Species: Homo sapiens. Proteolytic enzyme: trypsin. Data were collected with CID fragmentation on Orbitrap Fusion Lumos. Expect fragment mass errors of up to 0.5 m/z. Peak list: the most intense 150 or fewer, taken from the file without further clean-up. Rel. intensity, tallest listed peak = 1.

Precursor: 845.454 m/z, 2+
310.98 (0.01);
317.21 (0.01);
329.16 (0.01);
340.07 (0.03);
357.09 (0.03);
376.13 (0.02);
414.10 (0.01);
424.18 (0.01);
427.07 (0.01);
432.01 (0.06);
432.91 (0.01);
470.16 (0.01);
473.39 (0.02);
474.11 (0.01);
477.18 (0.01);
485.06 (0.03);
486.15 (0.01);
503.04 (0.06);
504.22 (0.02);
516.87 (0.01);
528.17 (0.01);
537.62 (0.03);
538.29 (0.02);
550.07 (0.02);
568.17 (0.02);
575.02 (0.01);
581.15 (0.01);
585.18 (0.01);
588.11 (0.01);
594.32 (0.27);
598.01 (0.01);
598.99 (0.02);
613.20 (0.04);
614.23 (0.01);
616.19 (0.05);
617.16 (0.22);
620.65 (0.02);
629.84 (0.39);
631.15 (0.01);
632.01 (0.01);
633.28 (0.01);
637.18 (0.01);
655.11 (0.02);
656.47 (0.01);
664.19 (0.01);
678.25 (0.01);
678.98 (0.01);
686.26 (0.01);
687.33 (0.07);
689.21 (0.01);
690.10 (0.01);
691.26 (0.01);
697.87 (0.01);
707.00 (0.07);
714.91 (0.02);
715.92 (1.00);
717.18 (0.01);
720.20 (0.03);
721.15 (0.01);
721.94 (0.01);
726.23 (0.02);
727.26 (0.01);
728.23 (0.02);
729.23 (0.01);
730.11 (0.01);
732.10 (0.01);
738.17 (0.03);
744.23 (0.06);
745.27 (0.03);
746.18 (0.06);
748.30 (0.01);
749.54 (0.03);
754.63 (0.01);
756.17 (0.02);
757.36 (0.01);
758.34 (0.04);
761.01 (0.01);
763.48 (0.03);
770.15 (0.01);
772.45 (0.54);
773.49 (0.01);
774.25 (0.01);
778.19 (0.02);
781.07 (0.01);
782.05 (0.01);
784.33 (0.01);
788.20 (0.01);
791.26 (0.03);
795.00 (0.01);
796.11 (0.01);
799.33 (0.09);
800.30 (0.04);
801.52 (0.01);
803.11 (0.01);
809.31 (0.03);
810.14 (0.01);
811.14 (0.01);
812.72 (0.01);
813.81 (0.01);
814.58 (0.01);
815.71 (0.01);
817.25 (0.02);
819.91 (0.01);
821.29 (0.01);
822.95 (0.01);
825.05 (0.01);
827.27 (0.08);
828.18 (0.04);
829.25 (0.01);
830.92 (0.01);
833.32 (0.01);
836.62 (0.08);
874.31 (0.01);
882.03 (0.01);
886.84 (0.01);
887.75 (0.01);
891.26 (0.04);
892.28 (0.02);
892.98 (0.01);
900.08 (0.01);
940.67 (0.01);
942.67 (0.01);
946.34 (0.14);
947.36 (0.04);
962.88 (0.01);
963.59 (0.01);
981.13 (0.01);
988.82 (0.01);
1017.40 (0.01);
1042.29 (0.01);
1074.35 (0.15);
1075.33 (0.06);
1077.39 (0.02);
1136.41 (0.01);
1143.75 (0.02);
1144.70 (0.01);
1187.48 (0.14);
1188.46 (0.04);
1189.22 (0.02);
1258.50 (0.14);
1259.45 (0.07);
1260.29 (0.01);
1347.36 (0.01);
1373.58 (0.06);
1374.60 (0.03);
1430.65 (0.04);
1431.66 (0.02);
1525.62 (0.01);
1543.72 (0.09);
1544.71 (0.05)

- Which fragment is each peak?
  432.01 y4; 503.04 y5 +A; 616.19 y6 +L; 744.23 y7 +Q; 891.26 y8 +F; 613.20 b4; 728.23 b5 +D; 799.33 b6 +A; 946.34 b7 +F; 1074.35 b8 +Q; 1187.48 b9 +L; 1258.50 b10 +A; 1373.58 b11 +D; 1430.65 b12 +G; 1543.72 b13 +L; 485.06 y5-H2O; 836.62 precursor-H2O^2+; 432.91 y4 isotope; 504.22 y5 isotope; 614.23 b4 isotope; 729.23 b5 isotope; 745.27 y7 isotope; 800.30 b6 isotope; 892.28 y8 isotope; 947.36 b7 isotope; 1075.33 b8 isotope; 1188.46 b9 isotope; 1259.45 b10 isotope; 1374.60 b11 isotope; 1431.66 b12 isotope; 1544.71 b13 isotope

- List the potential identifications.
  [TMT6plex]-LGNVDAFQLADGLQ
Estimated confidence: 99%

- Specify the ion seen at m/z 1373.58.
  The m/z 1373.58 peak is b11, meaning the first 11 residues (LGNVDAFQLAD), charge 1+.

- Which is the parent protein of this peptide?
  Pre-mRNA-processing-splicing factor 8 (PRPF8, Q6P2Q9), residues 566 to 579.